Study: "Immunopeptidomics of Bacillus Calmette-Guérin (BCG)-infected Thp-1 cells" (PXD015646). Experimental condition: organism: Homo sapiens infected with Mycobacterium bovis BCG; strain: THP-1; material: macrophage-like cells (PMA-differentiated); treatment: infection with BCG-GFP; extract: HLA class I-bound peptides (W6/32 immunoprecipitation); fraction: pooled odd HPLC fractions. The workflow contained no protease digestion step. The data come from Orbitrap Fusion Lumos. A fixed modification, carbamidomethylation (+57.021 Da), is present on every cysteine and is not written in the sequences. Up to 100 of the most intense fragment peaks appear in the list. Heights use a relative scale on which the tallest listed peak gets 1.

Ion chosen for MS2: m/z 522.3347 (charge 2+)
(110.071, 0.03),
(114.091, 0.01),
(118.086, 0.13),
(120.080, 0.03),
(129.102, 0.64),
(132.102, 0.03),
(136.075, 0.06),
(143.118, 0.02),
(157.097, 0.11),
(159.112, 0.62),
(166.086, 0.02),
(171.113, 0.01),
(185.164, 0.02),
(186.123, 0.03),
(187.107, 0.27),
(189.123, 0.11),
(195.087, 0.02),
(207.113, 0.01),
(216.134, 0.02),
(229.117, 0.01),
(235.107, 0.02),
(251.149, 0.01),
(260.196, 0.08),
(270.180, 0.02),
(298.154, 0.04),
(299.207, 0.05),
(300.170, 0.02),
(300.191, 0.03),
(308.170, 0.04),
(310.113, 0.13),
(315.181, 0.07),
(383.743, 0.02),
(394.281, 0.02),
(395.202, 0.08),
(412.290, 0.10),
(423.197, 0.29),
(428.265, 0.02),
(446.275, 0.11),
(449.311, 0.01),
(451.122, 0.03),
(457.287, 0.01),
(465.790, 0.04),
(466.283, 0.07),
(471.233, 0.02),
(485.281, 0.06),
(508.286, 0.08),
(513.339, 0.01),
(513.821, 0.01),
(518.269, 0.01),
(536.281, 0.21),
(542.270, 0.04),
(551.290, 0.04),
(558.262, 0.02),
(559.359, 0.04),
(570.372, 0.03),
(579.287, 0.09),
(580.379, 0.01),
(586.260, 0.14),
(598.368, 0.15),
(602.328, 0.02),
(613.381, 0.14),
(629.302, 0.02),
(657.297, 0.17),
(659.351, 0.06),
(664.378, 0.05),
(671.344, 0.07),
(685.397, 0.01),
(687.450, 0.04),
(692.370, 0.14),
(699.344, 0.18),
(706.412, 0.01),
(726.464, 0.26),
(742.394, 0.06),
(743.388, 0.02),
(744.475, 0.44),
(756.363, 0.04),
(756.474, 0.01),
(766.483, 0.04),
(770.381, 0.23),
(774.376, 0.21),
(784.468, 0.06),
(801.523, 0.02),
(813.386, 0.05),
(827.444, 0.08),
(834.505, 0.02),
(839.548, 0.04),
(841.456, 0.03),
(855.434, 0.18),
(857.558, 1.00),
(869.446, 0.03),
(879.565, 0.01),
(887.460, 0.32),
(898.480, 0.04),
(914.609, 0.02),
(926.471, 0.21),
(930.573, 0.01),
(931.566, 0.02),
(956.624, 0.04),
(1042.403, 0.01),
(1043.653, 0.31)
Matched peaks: 132.102 is y1+ | 260.196 is y2+ | 446.275 is y3+ | 559.359 is y4+ | 687.450 is y5+ | 744.475 is y6+ | 857.558 is y7+ | 956.624 is y8+ | 187.107 is b2+ | 300.191 is b3+ | 784.468 is b7+ | 114.091 is y1-H2O+ | 428.265 is y3-H2O+ | 580.379 is b6-H2O+ | 159.112 is a2+ | 756.474 is a7+ | 513.821 is parent-NH3++ | 1043.653 is parent+ | 270.180 is VLG internal | 299.207 is LGK internal | 412.290 is LGKI internal
Best hit: SVLGKIWKL (prob. 99%)
Theoretical neutral mass: 1042.6539 Da | Share of listed intensity explained: 36% | Bonds covered: 8 of 8 | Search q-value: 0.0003 | Precursor neutral mass: 1042.655 Da | Order taken from the database: none